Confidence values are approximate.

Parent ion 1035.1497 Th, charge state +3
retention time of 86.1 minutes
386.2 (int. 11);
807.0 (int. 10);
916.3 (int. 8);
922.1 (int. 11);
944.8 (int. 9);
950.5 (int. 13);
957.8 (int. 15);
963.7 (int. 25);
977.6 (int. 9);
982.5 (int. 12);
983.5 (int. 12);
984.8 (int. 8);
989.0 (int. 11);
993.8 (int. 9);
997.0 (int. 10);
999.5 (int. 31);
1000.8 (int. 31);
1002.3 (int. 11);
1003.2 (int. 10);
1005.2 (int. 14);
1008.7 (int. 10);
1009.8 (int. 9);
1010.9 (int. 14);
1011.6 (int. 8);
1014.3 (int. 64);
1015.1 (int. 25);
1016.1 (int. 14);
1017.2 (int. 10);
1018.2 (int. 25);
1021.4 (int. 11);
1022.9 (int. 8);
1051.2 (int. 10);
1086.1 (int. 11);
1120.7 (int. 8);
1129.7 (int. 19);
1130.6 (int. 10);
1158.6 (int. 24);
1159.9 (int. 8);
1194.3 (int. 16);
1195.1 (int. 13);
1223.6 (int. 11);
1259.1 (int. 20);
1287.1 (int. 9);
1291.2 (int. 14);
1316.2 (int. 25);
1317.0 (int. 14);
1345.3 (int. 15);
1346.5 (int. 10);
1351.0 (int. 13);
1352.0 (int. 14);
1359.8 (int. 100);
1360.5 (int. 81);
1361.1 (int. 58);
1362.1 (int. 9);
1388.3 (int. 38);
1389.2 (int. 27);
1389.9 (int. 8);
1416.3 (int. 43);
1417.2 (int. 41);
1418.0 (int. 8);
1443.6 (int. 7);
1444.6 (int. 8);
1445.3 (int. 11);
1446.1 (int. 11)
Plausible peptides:
1. (cam)-TNISDEESEQATEMLVHNAQNLMQSVK (prob. 30%)
Neutral mass: 3102.427 Da
Marked peaks:
807.0,y14(2+)
922.1,y16(2+)
957.8,y17(2+)
1086.1,y19(2+)
1129.7,y20(2+)
1194.3,y21(2+)
1316.2,y23(2+)
1359.8,y24(2+)
1416.3,y25(2+)
386.2,b3
916.3,b8-NH3
977.6,b17-H2O(2+)

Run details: The proteins were cleaved with trypsin. Note that fragmentation was by CID. MS2 resolution: low (0.5 m/z tolerance).